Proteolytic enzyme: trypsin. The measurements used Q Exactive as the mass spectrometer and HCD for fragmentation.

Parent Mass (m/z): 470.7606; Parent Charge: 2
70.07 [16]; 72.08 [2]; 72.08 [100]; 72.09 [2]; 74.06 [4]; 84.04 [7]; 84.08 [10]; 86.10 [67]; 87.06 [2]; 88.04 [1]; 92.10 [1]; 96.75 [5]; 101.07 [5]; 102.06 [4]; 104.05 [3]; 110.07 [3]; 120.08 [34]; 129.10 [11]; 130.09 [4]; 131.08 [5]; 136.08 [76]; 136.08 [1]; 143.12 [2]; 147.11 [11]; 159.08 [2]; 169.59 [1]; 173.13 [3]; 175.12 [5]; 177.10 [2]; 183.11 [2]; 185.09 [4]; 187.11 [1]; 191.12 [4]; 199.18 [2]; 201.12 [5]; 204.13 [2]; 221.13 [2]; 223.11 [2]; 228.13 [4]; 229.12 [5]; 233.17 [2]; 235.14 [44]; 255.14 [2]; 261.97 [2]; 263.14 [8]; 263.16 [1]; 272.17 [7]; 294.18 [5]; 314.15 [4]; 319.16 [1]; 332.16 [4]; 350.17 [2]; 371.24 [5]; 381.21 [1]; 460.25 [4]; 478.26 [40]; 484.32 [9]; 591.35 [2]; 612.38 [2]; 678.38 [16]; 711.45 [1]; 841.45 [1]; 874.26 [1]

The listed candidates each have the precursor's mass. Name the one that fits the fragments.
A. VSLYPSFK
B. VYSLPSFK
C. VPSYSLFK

Which one? B, VYSLPSFK. Matching the b and y ions to the spectrum gives 6 for A, 9 for B and 3 for C.

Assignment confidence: very strong
Peak assignments:
- 147.11: y1
- 294.18: y2
- 381.21: y3
- 478.26: y4
- 591.35: y5
- 678.38: y6
- 841.45: y7
- 263.14: b2
- 350.17: b3
- 129.10: y1-H2O
- 130.09: y1-NH3
- 460.25: y4-H2O
- 332.16: b3-H2O
- 235.14: a2
- 173.13: SL-CO internal
- 183.11: SL-H2O internal
- 185.09: PS internal
- 201.12: SL internal
- 70.07: immonium P
- 72.08: immonium V
- 84.08: immonium K-NH3
- 86.10: immonium L/I
- 120.08: immonium F
- 136.08: immonium Y